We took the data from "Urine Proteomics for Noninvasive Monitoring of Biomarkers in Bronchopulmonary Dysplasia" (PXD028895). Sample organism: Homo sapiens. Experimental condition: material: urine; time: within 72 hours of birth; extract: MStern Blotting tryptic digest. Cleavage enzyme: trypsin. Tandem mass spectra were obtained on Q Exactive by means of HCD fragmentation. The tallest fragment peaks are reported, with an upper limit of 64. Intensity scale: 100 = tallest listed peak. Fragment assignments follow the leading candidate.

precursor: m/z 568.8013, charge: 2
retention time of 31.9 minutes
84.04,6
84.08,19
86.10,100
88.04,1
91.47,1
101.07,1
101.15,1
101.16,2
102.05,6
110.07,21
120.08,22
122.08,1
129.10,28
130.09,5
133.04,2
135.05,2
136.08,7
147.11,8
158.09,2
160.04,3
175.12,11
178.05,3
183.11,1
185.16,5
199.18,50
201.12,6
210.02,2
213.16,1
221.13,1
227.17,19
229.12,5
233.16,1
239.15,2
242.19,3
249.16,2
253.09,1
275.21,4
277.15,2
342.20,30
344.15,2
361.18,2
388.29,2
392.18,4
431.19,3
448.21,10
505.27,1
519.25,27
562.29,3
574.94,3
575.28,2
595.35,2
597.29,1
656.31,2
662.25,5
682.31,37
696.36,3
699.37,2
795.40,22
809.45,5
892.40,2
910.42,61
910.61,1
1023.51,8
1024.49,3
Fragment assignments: 175.12 y1 | 361.18 y3 | 448.21 y4 | 519.25 y5 | 682.31 y6 | 795.40 y7 | 910.42 y8 | 1023.51 y9 | 227.17 b2 | 342.20 b3 | 158.09 y1-NH3 | 344.15 y3-NH3 | 431.19 y4-NH3 | 892.40 y8-H2O | 199.18 a2 | 201.12 int LD-CO | 229.12 int LD | 249.16 int LY-CO | 277.15 int LY | 392.18 int DLY | 84.04 immonium E-H2O | 86.10 immonium L/I | 88.04 immonium D | 102.05 immonium E | 136.08 immonium Y
Proposed peptides: {"LLDLYASGER": "99%"}
Precursor error: +0.6 ppm
Protein match: Matrix remodeling-associated protein 8 (MXRA8, Q9BRK3)
Protein positions: 222-231
Organism: Homo sapiens
Measured neutral mass: 1135.588 Da
Residues the ladder does not order: G8-E9